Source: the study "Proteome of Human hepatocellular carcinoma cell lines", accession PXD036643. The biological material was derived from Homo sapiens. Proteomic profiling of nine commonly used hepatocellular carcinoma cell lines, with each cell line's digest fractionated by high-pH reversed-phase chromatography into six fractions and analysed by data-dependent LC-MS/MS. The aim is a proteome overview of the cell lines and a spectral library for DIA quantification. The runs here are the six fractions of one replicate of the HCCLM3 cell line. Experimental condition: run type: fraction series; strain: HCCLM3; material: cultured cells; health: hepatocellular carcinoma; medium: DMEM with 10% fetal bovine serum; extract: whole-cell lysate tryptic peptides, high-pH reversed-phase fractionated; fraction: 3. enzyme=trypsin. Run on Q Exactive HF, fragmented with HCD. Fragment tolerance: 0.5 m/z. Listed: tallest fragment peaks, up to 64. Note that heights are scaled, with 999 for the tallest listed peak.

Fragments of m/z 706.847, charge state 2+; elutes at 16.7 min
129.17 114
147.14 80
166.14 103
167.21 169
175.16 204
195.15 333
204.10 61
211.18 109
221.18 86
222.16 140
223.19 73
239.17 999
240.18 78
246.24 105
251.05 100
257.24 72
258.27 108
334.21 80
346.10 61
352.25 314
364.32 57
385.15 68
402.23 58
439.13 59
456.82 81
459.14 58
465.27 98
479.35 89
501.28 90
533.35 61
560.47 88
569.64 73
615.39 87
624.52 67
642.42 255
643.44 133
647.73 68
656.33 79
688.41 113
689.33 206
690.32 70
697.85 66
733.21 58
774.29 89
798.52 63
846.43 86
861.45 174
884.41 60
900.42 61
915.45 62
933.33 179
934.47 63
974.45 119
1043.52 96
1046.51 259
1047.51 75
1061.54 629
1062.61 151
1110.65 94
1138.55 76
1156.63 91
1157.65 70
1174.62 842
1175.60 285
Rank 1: none found